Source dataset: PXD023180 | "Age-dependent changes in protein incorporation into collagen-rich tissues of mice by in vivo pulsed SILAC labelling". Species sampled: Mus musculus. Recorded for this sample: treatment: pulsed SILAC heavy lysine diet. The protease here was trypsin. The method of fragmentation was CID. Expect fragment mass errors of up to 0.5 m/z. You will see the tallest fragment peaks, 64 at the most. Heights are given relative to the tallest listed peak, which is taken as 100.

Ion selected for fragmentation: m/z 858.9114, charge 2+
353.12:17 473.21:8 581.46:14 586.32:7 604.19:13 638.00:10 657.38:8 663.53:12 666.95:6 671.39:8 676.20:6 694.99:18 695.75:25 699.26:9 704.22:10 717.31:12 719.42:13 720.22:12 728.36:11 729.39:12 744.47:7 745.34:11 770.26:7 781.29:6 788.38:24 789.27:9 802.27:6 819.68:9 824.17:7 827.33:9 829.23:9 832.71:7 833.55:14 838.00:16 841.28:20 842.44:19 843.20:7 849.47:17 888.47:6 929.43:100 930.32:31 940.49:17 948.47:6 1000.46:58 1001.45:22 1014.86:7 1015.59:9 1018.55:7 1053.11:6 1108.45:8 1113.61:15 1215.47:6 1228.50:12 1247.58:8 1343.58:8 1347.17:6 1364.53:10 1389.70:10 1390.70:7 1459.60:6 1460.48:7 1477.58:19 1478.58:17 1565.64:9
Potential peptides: {"MEIDDLASNM[Oxidation]EVISK[Label:13C(6)]": "very high"}
Explained intensity: 55% | Bonds covered: 10 of 14 | Order not fixed by the main ion series: M1-I3, E11-V12, S14-K15
Peak identities:
353.12 y3
581.46 y5
728.36 y6
842.44 y7
929.43 y8
1000.46 y9
1113.61 y10
1228.50 y11
1343.58 y12
604.19 b5
717.31 b6
788.38 b7
1364.53 b12
1477.58 b13
586.32 b5-H2O
699.26 b6-H2O
770.26 b7-H2O
1247.58 b11-H2O
1459.60 b13-H2O
1460.48 b13-NH3
1108.45 a10
789.27 b7 13C
930.32 y8 13C
1001.45 y9 13C
1478.58 b13 13C